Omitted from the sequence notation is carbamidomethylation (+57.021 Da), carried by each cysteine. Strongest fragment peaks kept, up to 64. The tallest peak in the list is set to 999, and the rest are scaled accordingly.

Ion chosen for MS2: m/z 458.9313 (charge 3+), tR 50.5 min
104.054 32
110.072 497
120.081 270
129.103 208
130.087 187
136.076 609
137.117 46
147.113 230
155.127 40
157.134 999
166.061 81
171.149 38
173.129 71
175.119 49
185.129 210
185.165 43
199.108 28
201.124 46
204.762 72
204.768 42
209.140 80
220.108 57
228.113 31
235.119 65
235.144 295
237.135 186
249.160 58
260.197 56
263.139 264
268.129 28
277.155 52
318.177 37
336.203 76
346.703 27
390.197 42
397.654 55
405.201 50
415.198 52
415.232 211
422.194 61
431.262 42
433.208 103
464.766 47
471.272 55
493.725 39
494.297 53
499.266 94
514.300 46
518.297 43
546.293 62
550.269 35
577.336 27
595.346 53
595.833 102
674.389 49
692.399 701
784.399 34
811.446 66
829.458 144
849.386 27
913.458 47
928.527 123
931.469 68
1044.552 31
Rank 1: ALYVVHPTSFIK
Reliability: 0.99
PTMs: none | Elemental formula: C67H103N15O16 | Share of listed intensity explained: 82% | Backbone bonds with an ion: 9 of 11 | From protein: Rho GTPase-activating protein 8 (ARHGAP8, P85298) | Location: 138-149 | Protein's organism: Homo sapiens | Order taken from the database: A1-L2, S9-F10
Fragment assignments: 147.11 [y1]; 260.20 [y2]; 494.30 [y4]; 595.35 [y5]; 692.40 [y6]; 346.70 [y6(2+)]; 829.46 [y7]; 415.23 [y7(2+)]; 928.53 [y8]; 464.77 [y8(2+)]; 514.30 [y9(2+)]; 595.83 [y10(2+)]; 185.13 [b2]; 129.10 [y1-H2O]; 130.09 [y1-NH3]; 577.34 [y5-H2O]; 674.39 [y6-H2O]; 811.45 [y7-H2O]; 157.13 [a2]; 199.11 [internal PT]; 209.14 [internal VH-CO]; 235.12 [internal HP]; 235.14 [internal YV-CO]; 237.14 [internal VH]; 249.16 [internal LY-CO]; 263.14 [internal YV]; 277.16 [internal LY]; 336.20 [internal VVH]; 433.21 [internal PTSF]; 499.27 [internal YVVH]; 546.29 [internal PTSFI]; 110.07 [immonium H]; 120.08 [immonium F]; 136.08 [immonium Y]

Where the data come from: Origin (species): Homo sapiens. Sample details: strain: HEK293; material: cells; method: SILAC labelling; fraction: 10. Proteins were cut into peptides with trypsin. Spectra were acquired by HCD fragmentation.